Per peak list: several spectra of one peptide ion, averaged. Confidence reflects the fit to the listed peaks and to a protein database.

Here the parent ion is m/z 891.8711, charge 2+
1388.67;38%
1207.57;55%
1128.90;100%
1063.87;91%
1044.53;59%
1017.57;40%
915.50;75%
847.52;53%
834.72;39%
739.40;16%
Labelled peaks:
* 915.50 = y7
* 1044.53 = y8
* 1207.57 = y9
* 834.72 = y13++
* 739.40 = b6
Proposed peptide: DVDDMYEYALNFC[Carbamidomethyl]K [90%]
Monoisotopic mass: 1781.7277 Da; Explained intensity: 43%

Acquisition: The origin of the sample is Plasmodium falciparum. Fragmentation | CID. Fragment masses are of low resolution, good to about 0.5 m/z.